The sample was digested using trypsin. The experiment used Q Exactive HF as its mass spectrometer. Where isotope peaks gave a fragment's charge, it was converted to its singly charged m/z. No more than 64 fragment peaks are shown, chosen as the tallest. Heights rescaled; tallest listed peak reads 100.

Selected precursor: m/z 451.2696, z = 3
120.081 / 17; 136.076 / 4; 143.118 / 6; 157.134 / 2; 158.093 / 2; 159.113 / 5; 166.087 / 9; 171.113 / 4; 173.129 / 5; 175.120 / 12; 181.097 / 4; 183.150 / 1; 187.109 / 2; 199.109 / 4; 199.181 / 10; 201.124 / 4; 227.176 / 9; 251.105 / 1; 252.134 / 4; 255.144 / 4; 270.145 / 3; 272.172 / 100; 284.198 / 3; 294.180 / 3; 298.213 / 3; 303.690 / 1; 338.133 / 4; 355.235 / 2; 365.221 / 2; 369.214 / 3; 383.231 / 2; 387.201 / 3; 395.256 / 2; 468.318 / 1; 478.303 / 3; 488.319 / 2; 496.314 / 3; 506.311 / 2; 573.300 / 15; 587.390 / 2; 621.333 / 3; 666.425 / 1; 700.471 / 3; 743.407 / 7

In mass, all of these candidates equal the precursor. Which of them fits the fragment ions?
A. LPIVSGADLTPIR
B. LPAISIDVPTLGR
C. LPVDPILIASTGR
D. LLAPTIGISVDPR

Option D. Matches (b and y ions) = 1 for A, 1 for B, 1 for C and 9 for D.

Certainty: 99%
Fragment annotation: internal-IG-28 143.118 | y1-17 158.093 | internal-SV-28 159.113 | internal-IG 171.113 | internal-IS-28 173.129 | y1 175.120 | internal-PT-18 181.097 | internal-SV 187.109 | internal-PT 199.109 | a2 199.181 | internal-IS 201.124 | b2 227.176 | internal-APT-18 252.134 | y2-17 255.144 | internal-APT 270.145 | y2 272.172 | internal-IGI 284.198 | b3 298.213 | internal-PTIG 369.214 | internal-LAPT 383.231 | y3 387.201 | a5 468.318 | b5-18 478.303 | b5 496.314 | y5 573.300 | b7 666.425 | y7 743.407